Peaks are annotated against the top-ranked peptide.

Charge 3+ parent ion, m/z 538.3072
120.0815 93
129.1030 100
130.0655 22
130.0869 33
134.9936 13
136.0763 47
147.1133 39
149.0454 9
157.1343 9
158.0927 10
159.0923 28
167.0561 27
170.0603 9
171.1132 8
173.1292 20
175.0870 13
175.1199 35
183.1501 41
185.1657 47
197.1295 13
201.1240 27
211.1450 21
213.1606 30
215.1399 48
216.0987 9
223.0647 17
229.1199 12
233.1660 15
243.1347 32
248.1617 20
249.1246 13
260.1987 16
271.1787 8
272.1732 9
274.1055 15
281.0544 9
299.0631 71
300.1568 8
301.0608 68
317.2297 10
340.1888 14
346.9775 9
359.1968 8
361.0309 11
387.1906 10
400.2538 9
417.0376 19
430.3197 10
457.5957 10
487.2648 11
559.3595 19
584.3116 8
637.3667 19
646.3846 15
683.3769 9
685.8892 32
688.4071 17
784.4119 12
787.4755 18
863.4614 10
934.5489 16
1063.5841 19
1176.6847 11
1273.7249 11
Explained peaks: [(175.12, "y1"), (317.23, "y2"), (430.32, "y3"), (559.36, "y4"), (688.41, "y5"), (787.48, "y6"), (934.55, "y7"), (1063.58, "y8"), (1176.68, "y9"), (1273.72, "y10"), (637.37, "y10(2+)"), (685.89, "y11(2+)"), (457.60, "y11(3+)"), (243.13, "b2"), (340.19, "b3"), (158.09, "y1-17"), (271.18, "y4-18(2+)"), (215.14, "a2"), (584.31, "internal PPLEF"), (683.38, "internal PPLEFV"), (120.08, "Imm-F")]
Candidate sequences: {"IEPPLEFVEELK[Methyl]R": "90%"}
Modifications: methylation on K12
Elemental formula: C75H121N17O22
Matched intensity: 32%
Bonds covered: 11 of 12
Protein match: Aminotransferase (aspAT, Q1PV12)
Residues: 44-56
Organism: Kuenenia stuttgartiensis
Precursor neutral mass: 1611.900 Da
Residues the ladder does not order: I1-E2

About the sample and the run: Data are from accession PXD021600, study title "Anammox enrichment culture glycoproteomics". Species in the dataset: Candidatus Kuenenia stuttgartensis and Candidatus Brocadia sapporoensis. Recorded for this sample: material: enrichment culture biomass. Proteins were digested with trypsin. The spectra come from Q Exactive, and fragmentation was by HCD.